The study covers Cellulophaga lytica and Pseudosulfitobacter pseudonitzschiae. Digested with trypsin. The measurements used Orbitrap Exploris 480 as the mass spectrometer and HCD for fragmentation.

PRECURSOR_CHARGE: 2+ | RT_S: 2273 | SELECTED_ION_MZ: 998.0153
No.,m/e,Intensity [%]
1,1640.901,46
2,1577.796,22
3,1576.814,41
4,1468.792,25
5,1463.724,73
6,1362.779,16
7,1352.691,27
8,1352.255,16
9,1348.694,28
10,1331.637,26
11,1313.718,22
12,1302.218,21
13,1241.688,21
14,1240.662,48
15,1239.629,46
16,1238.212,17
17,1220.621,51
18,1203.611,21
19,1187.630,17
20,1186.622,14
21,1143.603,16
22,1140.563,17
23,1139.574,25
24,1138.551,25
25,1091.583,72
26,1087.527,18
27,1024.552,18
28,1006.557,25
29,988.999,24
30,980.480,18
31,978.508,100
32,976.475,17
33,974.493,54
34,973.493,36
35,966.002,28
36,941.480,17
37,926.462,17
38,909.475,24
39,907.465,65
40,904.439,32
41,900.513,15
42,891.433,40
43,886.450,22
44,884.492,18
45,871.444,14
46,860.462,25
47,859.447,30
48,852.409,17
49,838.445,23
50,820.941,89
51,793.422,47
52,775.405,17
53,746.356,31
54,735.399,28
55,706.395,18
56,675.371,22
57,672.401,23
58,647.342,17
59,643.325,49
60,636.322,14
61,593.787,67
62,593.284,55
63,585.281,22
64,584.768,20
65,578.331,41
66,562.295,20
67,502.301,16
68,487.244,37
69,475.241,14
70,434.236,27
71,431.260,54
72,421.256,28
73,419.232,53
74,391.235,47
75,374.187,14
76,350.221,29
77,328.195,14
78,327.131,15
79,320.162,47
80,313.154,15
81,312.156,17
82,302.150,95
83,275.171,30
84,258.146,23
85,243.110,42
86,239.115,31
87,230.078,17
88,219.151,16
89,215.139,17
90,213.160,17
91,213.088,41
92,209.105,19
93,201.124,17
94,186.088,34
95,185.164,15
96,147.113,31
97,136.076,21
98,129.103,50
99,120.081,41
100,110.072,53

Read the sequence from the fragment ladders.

A neutral mass of 1994.016 Da follows from the precursor at m/z 998.0153 with charge 2+.

y series read C-terminus first; origin at water plus a proton (19.018):
y1 147.113: +128.095 = K
y2 275.171: +128.058 = Q
y 431.260: +156.089 = perhaps R, or G + V (order unknown)
y 578.331: +147.071 = F
y 706.395: +128.064 = perhaps Q, or A + G (order unknown)
y 793.422: +87.027 = S
y 907.465: +114.043 = N
y 978.508: +71.043 = A
y 1091.583: +113.075 = L/I
y 1220.621: +129.038 = E
y 1348.694: +128.073 = Q
y 1463.724: +115.030 = D
y 1576.814: +113.090 = L/I
Difference between MH+ and the last y ion: 418.21 = a gap of unknown composition

Beginning at a proton (1.007), read the b ions from the N-terminus:
b 320.162: +319.155 = perhaps R + Y (order unknown)
b 419.232: +99.070 = V
b 647.342: +228.110 = perhaps D + L/I, or E + V, or M + P (order unknown)
b 775.405: +128.063 = Q
b 904.439: +129.034 = E

Putting the steps together: [319.155 Da]VLDQELANS[128.064 Da]F[156.089 Da]QK. This is not a full sequence. L stands for leucine or isoleucine, which have the same mass.

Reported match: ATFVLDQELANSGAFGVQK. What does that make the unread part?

319.155 Da is ATF, whose residues add up to 319.153.
128.064 Da is GA, whose residues add up to 128.059.
156.089 Da is GV, whose residues add up to 156.090.
Calculated mass 1994.011 Da; observed 1994.016 Da.

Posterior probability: 0.99
Annotation:
120.081 → F immonium
129.103 → y1-H2O
147.113 → y1
258.146 → y2-NH3
275.171 → y2
302.150 → b3-H2O
320.162 → b3
391.235 → a4
419.232 → b4
431.260 → y4
578.331 → y5
647.342 → b6
706.395 → y7
775.405 → b7
793.422 → y8
838.445 → y16^2+
904.439 → b8
907.465 → y9
978.508 → y10
988.999 → precursor-H2O^2+
1091.583 → y11
1203.611 → y12-NH3
1220.621 → y12
1331.637 → y13-NH3
1348.694 → y13
1463.724 → y14
1576.814 → y15